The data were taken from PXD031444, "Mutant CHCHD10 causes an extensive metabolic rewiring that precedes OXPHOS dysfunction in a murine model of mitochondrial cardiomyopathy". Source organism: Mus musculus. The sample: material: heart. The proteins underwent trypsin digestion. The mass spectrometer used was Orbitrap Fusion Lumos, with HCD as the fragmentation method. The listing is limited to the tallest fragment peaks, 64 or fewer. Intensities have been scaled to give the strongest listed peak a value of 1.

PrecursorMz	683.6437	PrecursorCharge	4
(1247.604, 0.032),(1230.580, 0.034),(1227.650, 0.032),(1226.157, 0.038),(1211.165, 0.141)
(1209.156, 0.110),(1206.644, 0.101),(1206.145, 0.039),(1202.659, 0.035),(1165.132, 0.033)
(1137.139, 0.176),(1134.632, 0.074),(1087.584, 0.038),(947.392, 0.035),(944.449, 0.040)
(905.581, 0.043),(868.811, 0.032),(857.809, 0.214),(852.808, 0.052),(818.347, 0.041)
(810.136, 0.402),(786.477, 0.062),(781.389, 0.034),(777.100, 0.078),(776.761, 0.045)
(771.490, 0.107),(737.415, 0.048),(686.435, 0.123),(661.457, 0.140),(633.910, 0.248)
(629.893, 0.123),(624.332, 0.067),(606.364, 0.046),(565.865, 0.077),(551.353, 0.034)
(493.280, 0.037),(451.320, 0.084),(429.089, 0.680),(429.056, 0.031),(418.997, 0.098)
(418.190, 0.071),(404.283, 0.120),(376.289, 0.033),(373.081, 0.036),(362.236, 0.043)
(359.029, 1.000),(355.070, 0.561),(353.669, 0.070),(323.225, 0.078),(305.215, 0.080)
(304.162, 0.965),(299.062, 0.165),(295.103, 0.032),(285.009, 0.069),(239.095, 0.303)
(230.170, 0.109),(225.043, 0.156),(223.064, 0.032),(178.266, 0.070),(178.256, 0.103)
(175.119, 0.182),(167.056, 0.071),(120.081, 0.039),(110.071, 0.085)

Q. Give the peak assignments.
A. 175.119: y1 | 304.162: y2 | 353.669: y5++ | 418.190: y6++ | 1247.604: y10 | 776.761: y17+++ | 404.283: b1 | 551.353: b2 | 565.865: b4++ | 629.893: b6++ | 686.435: b7++ | 771.490: b9++ | 810.136: b16+++ | 818.347: y6-NH3 | 947.392: y7-NH3 | 1230.580: y10-NH3 | 376.289: a1 | 120.081: imm(F) | 305.215: whole tag | 777.100: y17+++ 13C

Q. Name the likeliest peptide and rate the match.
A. (tmtpro)-VFFK(tmtpro)AGLLGLLEEMRDER
Reliability: very strong

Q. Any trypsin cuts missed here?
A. Yes: after K4 and R15 (2 in all).

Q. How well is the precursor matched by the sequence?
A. Computed m/z 683.6420, giving +2.5 ppm error.

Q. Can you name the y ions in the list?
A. y1, y2, y5, y6, y10 and y17.

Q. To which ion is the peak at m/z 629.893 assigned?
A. m/z 629.893, ion b6++, the first 6 residues (VFFKAG), charge 2+.